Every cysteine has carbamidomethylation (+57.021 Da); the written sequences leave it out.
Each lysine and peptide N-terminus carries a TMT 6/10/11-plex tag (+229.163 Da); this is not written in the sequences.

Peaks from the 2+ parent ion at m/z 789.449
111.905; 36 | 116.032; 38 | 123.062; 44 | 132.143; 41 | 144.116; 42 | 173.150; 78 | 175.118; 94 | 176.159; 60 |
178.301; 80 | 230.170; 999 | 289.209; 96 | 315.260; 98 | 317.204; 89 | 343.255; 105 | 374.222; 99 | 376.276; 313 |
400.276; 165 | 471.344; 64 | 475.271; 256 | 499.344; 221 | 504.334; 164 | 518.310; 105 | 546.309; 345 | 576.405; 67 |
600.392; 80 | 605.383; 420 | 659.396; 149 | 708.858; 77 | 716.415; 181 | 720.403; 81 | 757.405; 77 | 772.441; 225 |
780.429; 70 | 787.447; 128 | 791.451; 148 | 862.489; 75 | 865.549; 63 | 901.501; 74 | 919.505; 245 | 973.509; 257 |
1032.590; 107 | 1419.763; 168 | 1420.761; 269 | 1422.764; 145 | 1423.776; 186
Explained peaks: 230.170 (cleaved tag); 289.209 (a_1); 317.204 (b_1); 374.222 (b_2); 376.276 (y_1); 475.271 (b_3); 504.334 (y_3); 518.310 (a_4); 546.309 (b_4); 605.383 (y_4); 659.396 (b_5); 716.415 (b_6); 720.403 (y_5); 780.429 (prec-H2O^2); 787.447 (b_7); 791.451 (y_6); 862.489 (y_7); 901.501 (y_8-H2O); 919.505 (y_8); 973.509 (b_9); 1032.590 (y_9)
Candidate: SGTALGAADTGAK [confident]
Modifications: only the fixed ones | Elemental formula: C61[13C]8H118N16[15N]2O23 | Calculated mass: 1576.8826 Da | Cleavages seen: 11 of 12 | Precursor neutral mass: 1576.883 Da

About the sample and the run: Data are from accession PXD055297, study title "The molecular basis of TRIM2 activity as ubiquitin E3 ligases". Organisms in this study: Homo sapiens and Mus musculus. Protein digestion was performed with trypsin. Precursor fragmentation: HCD.